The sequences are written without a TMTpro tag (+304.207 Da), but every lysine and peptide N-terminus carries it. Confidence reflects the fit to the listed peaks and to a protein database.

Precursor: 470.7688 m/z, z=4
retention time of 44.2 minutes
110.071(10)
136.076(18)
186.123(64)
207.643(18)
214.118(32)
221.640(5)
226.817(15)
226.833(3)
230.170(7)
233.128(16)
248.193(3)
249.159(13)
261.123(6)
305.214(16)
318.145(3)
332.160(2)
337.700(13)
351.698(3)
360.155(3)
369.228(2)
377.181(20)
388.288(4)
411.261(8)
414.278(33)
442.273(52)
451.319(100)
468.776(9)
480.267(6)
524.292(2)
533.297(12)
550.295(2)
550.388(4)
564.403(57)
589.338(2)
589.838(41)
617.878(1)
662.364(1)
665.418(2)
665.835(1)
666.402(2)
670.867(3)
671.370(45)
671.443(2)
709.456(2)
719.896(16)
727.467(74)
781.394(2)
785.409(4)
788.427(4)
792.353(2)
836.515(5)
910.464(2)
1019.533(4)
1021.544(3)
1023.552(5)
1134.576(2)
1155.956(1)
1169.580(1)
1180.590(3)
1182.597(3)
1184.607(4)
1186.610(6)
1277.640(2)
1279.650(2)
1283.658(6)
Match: HPYLEDRDVK
Confidence: high, 99%
Modified residues: only the fixed ones; Chemical formula: C72[13C]14H136N18[15N]4O24; Monoisotopic mass: 1879.0449 Da; Explained intensity: 50%; Backbone bonds with an ion: 9 of 9; Observed mass: 1879.046 Da
Marked peaks: 451.319 y1 +K, 550.388 y2 +V, 665.418 y3 +D, 411.261 y4++ +R, 468.776 y5++ +D, 533.297 y6++ +E, 589.838 y7++ +L, 671.370 y8++ +Y, 719.896 y9++ +P, 480.267 y9+++, 442.273 b1 +H, 221.640 b1++, 351.698 b3++ +PY, 665.835 b8++, 524.292 y6-H2O++, 662.364 y8-H2O++, 414.278 a1, 233.128 internal PY-CO, 261.123 internal PY, 110.071 imm. H, 136.076 imm. Y, 305.214 tag ion

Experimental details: enzyme=trypsin. Measured on Orbitrap Fusion Lumos.